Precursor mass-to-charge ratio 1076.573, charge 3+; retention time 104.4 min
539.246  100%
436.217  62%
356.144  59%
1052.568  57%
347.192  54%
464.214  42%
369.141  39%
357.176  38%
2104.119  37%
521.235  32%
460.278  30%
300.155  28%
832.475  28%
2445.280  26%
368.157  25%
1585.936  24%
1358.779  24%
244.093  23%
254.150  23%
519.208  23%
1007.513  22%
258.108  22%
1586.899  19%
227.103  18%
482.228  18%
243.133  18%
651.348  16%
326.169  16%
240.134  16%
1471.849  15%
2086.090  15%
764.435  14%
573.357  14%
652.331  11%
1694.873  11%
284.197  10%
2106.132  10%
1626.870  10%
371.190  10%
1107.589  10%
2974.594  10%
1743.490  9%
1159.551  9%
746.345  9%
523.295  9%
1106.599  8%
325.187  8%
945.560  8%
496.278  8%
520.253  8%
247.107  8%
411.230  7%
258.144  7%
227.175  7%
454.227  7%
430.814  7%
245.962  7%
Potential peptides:
* QAGELGLLGADVPEEYGGLGLDKITSALIAEK	fairly confident, 90%
Elemental formula: C143H235N35O49
Calculated monoisotopic mass: 3226.6973 Da
Share of listed intensity explained: 70%
Source protein: Acyl-CoA dehydrogenase (BG04_1995, A0A0B6A5I2)
Location: 70-101
Measured neutral mass: 3226.697 Da
Order not shown by the fragments: Q1-V12, P13-Y16, G20-K23, T25-A27, A30-K32
Fragment assignments: 347.192 y3, 460.278 y4, 573.357 y5, 832.475 y8, 945.560 y9, 1358.779 y13, 1471.849 y14, 1585.936 y16, 2104.119 y20, 1052.568 y20(2+), 258.144 y2-H2O, 2086.090 y20-H2O, 368.157 b4-H2O, 369.141 b4-NH3, 482.228 b5-NH3, 539.246 b6-NH3, 651.348 b7-H2O, 652.331 b7-NH3, 764.435 b8-H2O, 1007.513 b11-H2O, 1106.599 b12-H2O, 1107.589 b12-NH3, 227.103 internal PE, 227.175 internal LL, 243.133 internal EL, 244.093 internal GAD, 258.108 internal AGE, 284.197 internal LGL, 300.155 internal GEL, 326.169 internal VPE, 356.144 internal PEE, 357.176 internal GELG, 371.190 internal AGEL, 519.208 internal PEEY

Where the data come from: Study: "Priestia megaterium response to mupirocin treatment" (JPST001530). Sample from Priestia megaterium NBRC 15308 = ATCC 14581. Sample details: strain: NBRC 15308 (ATCC 14581). Proteins were subjected to digestion with trypsin. The instrument in this experiment was Q Exactive.